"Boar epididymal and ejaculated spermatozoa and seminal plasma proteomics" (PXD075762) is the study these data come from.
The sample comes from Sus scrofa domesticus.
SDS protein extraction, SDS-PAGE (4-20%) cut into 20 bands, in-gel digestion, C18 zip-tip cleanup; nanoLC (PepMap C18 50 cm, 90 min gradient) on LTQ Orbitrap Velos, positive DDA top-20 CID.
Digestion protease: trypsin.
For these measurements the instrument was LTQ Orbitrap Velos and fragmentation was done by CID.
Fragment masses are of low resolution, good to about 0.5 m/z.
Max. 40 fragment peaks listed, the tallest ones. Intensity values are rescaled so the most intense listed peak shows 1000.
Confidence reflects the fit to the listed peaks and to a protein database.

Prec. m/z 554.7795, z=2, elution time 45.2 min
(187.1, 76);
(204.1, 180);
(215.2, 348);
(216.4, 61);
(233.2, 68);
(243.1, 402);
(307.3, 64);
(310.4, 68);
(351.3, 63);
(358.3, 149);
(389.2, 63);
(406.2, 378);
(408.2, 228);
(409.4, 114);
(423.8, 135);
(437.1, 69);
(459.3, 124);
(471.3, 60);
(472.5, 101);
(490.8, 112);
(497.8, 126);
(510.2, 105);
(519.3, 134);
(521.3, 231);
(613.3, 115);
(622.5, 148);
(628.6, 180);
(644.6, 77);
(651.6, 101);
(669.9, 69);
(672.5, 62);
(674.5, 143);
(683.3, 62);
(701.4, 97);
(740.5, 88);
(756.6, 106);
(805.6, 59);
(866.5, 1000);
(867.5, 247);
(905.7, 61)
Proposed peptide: LEDETLGFGK
How sure: 99%
Alternatives: none in contention
Modified residues: none
Formula: C49H77N11O18
Backbone bonds with an ion: 6 of 9
Measured neutral mass: 1107.544 Da
Stretches of unproven order: L1-E2, E4-T5, G9-K10
Annotation:
866.5: y8
243.1: b2
215.2: a2
867.5: y8 isotope
521.3: y5
408.2: y4
204.1: y2
358.3: b3
459.3: a4
701.4: b6
187.1: y2-NH3
351.3: y3
683.3: b6-H2O